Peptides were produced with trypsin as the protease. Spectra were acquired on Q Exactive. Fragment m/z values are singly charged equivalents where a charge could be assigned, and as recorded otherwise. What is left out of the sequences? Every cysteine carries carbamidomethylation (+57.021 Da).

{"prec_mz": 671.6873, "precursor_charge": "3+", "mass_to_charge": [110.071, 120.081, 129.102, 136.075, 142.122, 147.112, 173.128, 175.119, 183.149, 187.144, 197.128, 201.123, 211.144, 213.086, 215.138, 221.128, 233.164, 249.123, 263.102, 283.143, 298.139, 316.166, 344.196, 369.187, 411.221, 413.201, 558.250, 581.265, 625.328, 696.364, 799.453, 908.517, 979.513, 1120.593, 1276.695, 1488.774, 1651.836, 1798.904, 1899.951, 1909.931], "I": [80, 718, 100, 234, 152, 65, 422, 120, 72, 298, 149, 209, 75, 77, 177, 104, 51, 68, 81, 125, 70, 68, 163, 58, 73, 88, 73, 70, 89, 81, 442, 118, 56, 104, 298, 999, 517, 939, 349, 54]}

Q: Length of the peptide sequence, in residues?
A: Its length is 17 residues.

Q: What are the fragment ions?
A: 175.119 y1 +R | 625.328 y5 | 696.364 y6 +A | 908.517 y8 +VL | 1120.593 y10 +PD | 1276.695 y11 +R | 1488.774 y13 +PD | 1651.836 y14 +Y | 1798.904 y15 +F | 1899.951 y16 +T | 215.138 b2 +IT | 197.128 b2-H2O | 344.196 b3-H2O | 187.144 a2 | 213.086 internal-PD | 221.128 internal-TF-CO | 249.123 internal-TF | 369.187 internal-PDR | 581.265 internal-PDRPD | 120.081 immonium F | 136.075 immonium Y

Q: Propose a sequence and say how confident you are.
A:
1. ITFYPDRPDVLATFTTR: 99%